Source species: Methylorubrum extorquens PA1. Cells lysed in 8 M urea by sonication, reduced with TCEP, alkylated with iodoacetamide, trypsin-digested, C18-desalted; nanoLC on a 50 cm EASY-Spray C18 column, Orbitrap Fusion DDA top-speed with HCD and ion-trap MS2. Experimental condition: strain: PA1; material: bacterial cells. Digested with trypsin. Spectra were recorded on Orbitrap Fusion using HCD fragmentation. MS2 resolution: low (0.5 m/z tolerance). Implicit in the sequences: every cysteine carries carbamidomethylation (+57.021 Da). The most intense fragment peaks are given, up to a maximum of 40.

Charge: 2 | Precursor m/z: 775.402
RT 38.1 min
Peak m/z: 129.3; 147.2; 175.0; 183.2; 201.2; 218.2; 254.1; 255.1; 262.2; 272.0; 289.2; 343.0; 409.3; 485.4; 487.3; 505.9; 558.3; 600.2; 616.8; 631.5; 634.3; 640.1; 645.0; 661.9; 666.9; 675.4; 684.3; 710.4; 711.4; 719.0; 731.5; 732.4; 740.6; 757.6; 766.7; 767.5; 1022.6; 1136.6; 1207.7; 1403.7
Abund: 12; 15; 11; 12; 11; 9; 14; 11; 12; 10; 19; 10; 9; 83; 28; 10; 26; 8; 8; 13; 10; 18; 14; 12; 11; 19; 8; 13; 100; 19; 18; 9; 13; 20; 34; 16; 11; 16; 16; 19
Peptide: LSAAANTLRENFDK (prob. 99%)
Molecular formula: C66H108N20O23
Theoretical neutral mass: 1548.7896 Da
Backbone bonds with an ion: 9 of 13
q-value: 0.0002
Peak identities: 147.2: y1, 183.2: b2-H2O, 201.2: b2, 254.1: b3-H2O, 262.2: y2, 409.3: y3, 634.3: y5-H2O, 640.1: y11++, 645.0: b12++, 675.4: y12++, 719.0: y13++, 766.7: p-H2O++, 1022.6: y8, 1136.6: y9, 1207.7: y10, 1403.7: b13